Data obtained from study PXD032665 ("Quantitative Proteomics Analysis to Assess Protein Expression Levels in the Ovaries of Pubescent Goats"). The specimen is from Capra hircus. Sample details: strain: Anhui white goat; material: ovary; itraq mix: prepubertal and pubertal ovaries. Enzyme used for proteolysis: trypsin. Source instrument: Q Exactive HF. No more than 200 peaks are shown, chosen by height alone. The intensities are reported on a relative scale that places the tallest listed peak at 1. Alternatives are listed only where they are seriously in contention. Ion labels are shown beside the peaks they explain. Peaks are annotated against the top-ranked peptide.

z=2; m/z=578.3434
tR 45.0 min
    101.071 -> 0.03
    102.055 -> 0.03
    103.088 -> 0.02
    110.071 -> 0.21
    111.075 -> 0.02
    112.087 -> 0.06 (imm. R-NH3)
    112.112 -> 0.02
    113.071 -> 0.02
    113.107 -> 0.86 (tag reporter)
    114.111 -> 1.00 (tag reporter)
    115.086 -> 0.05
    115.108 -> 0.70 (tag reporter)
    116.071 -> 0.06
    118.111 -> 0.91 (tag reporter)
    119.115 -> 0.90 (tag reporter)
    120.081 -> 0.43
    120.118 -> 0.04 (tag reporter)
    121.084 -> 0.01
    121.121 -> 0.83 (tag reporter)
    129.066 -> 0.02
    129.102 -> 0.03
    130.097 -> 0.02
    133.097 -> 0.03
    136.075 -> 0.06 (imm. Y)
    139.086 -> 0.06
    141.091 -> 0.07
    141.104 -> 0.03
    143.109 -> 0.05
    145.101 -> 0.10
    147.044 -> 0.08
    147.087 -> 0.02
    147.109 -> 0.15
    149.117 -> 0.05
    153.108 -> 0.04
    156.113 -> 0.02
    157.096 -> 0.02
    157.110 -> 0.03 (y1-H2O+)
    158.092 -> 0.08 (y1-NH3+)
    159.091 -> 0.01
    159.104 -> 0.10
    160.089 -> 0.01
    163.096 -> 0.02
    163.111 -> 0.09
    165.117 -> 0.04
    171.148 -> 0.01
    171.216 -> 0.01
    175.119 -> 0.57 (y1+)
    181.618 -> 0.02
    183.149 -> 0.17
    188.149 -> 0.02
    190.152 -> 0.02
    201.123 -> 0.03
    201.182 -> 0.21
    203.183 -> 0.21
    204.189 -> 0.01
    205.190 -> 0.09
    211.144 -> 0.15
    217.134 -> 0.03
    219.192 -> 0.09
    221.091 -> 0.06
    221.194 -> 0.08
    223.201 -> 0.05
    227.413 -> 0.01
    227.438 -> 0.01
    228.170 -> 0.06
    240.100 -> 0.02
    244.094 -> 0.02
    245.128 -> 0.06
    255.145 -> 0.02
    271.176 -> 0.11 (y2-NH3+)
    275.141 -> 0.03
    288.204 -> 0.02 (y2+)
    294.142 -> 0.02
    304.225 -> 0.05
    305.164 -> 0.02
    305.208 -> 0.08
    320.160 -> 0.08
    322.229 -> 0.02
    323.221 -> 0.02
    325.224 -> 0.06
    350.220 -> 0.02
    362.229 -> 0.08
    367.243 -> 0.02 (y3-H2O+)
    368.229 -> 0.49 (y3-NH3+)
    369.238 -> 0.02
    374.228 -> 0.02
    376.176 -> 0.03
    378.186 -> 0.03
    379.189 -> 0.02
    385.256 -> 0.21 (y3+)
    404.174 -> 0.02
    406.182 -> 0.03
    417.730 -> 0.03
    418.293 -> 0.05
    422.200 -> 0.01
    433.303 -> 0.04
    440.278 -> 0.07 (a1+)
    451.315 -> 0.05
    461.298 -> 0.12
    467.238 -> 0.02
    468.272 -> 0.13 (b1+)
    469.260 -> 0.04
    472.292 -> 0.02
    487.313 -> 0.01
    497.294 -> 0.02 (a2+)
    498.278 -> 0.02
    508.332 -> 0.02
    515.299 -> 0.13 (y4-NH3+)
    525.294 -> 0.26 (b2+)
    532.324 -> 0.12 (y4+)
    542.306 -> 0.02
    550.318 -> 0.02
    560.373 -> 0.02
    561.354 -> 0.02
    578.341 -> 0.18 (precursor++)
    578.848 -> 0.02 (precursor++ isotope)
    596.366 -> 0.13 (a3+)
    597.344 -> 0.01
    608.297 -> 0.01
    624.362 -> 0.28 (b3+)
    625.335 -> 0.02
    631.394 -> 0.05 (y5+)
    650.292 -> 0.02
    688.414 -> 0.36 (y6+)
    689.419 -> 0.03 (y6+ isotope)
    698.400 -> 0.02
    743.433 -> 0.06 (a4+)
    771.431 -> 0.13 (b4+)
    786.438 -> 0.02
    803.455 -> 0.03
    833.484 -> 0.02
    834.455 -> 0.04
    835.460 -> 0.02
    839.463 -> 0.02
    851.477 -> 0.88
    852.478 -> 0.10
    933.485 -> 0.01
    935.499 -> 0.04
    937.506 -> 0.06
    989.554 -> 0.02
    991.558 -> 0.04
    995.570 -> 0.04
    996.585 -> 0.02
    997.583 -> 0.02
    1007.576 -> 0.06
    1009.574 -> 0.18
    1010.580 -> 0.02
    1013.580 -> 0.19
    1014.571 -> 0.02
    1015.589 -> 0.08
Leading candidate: [iTRAQ8plex]-YGVFPLR (98%)
Theoretical neutral mass: 1154.6755 Da
Intensity explained: 57%
Cleavages seen: 6 of 6
Residues whose order the peaks leave open: none